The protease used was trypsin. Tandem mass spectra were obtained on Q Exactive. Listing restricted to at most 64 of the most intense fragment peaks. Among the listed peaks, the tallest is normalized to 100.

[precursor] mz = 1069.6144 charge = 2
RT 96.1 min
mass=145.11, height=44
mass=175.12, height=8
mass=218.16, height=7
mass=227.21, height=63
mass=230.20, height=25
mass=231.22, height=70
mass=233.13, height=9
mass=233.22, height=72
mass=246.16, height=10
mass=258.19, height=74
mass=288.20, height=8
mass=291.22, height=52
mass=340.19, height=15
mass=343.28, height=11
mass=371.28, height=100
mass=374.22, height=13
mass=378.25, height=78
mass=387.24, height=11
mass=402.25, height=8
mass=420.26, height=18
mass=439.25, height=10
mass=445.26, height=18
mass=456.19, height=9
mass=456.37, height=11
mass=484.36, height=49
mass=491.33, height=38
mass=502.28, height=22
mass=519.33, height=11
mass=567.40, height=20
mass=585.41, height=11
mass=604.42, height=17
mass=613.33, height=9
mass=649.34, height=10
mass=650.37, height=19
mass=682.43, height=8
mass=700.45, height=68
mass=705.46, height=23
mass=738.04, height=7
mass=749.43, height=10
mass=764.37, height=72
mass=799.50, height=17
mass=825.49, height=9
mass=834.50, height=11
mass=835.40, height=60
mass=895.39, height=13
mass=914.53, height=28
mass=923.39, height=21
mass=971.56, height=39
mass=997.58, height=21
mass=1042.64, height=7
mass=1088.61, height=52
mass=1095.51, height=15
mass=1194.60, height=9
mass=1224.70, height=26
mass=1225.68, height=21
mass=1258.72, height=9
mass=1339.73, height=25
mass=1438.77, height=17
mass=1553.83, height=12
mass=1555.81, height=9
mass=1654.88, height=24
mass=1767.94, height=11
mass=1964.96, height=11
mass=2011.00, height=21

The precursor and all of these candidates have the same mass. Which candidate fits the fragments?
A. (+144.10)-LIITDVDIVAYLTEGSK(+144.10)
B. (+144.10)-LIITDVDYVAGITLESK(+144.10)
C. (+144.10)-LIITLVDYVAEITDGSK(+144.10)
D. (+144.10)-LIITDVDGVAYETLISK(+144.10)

Candidate D. Series b and y, matched ions: 15 for A, 16 for B, 9 for C and 21 for D.

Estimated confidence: high
Fragment assignments: {"y1": 291.22, "y2": 378.25, "y3": 491.33, "y4": 604.42, "y5": 705.46, "y6": 834.50, "y7": 997.58, "y10": 1224.70, "y11": 1339.73, "y12": 1438.77, "y13": 1553.83, "y14": 1654.88, "y15": 1767.94, "b1": 258.19, "b2": 371.28, "b3": 484.36, "b4": 585.41, "b5": 700.45, "b6": 799.50, "b7": 914.53, "b8": 971.56, "b4-H2O": 567.40, "b5-H2O": 682.43, "a1": 230.20, "a2": 343.28, "a3": 456.37, "whole tag": 145.11}